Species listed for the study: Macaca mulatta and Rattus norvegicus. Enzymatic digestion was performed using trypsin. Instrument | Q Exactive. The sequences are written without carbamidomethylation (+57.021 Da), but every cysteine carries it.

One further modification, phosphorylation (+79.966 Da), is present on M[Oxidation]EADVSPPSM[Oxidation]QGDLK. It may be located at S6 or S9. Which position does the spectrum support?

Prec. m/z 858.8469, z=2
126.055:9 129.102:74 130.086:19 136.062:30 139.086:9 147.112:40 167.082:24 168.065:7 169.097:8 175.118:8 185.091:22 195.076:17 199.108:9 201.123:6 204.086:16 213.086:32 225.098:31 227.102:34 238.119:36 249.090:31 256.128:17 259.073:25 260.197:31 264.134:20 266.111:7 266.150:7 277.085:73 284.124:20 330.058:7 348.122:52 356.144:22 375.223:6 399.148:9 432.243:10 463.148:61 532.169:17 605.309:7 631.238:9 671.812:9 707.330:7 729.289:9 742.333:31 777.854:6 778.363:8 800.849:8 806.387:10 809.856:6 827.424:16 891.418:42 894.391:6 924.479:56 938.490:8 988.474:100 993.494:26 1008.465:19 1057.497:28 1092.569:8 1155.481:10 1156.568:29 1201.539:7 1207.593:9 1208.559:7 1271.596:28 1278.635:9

A modification at S6 accounts for y8 at 891.418 and y9 at 988.474, whereas one at S9 does not. The site of modification is S6; the peptide is M[Oxidation]EADVS[Phospho]PPSM[Oxidation]QGDLK.

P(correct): 99%
Peak labels:
y1-H2O: 129.102
y1-NH3: 130.086
y1: 147.112
int PS-H2O: 167.082
int PS: 185.091
b2-CH4SO: 213.086
a2: 249.090
b2-H2O: 259.073
y2: 260.197
b2: 277.085
b3-CH4SO: 284.124
b3: 348.122
y3: 375.223
b4-CH4SO: 399.148
y4: 432.243
b4: 463.148
b6-H3PO4: 631.238
y13-H3PO4++: 671.812
y6: 707.330
p-H3PO4++: 809.856
y8-CH4SO: 827.424
y8: 891.418
y9-CH4SO: 924.479
y9: 988.474
y10-H3PO4: 1057.497
y10: 1155.481
y11-H3PO4: 1156.568
y12-H3PO4: 1271.596